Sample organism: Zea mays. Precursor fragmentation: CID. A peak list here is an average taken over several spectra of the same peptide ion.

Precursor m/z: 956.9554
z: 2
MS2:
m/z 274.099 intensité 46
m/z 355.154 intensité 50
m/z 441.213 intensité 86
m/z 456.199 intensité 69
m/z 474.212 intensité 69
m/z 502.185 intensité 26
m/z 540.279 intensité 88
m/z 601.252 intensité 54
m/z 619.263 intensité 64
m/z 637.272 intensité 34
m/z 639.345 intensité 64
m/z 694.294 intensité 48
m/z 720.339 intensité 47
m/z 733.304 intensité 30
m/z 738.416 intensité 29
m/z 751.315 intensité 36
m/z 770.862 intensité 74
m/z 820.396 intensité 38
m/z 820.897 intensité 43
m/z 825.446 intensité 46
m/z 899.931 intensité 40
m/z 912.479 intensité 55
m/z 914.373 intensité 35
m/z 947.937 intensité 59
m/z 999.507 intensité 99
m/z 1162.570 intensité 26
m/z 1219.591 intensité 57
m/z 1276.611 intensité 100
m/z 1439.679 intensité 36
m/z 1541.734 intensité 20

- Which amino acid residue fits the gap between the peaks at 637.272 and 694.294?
  Gap: 57.022 | Match: glycine (G) | Residue mass: 57.021

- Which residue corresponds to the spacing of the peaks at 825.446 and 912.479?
  It works out to 87.033, which fits serine (S) (residue mass 87.032).

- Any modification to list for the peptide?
  No, there is none to report.

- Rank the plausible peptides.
  DGTVTYGGYSSSVVVHER
P(correct): 99%
Not ruled out: nothing close

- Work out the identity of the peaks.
  y(12)	1276.611
y(9)	999.507
y(4)	540.279
y(3)	441.213
y(14)^2+	770.862
b(5)-H2O	456.199
b(5)	474.212
b(6)-H2O	619.263
y(5)	639.345
prec-H2O^2+	947.937
y(11)	1219.591
y(8)	912.479
b(4)-H2O	355.154
b(7)	694.294
y(13)^2+	720.339
y(7)	825.446
b(3)	274.099
y(15)^2+ isotope	820.897
y(15)^2+	820.396
b(8)	751.315
y(13)	1439.679
b(9)	914.373
b(6)	637.272
b(8)-H2O	733.304
y(6)	738.416
y(10)	1162.570

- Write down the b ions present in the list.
  b3, b5, b6, b7, b8 and b9.

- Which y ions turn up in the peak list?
  y3, y4, y5, y6, y7, y8, y9, y10, y11, y12, y13, y14 and y15.

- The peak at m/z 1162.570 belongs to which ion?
  The m/z 1162.570 peak is y(10), meaning the last 10 residues (YSSSVVVHER), charge 1+.